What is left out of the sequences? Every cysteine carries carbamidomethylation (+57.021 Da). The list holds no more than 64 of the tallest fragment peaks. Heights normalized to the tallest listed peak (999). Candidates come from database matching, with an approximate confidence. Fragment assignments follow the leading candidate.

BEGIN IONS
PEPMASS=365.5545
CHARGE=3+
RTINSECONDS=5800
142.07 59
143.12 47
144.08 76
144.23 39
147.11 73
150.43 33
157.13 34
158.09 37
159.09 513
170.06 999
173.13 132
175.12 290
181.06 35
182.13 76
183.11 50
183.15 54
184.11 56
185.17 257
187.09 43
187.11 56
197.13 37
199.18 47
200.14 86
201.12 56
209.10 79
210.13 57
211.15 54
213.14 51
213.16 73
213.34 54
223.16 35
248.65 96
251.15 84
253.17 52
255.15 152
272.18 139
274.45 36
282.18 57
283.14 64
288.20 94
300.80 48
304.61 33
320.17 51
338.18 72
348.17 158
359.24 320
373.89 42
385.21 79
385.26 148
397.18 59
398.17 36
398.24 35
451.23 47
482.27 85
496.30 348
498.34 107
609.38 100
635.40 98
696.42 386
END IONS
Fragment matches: [(158.09, "y1-NH3"), (159.09, "imm(W)"), (175.12, "y1"), (248.65, "y4++"), (272.18, "a2"), (288.20, "y2"), (338.18, "SIH internal"), (359.24, "y3"), (398.24, "y7++"), (496.30, "y4"), (609.38, "y5"), (696.42, "y6")]
Proposed peptide: WLVSIHAIR
Certainty: 99%
Calculated monoisotopic mass: 1093.6396 Da
Precursor error: +1.8 ppm
Explained intensity: 37%
Protein match: Protein phosphatase 1F (Ppm1f, Q9WVR7)
Organism: Rattus norvegicus
Observed mass: 1093.642 Da

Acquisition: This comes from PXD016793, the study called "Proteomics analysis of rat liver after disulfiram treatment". Species: Rattus norvegicus. Sample conditions: strain: Sprague-Dawley; material: liver; treatment: none (standard diet alone); dose: 0 mg/kg body weight; medium: standard diet; time: 12 weeks. Protease used: trypsin. Instrument = Q Exactive; fragmentation = HCD.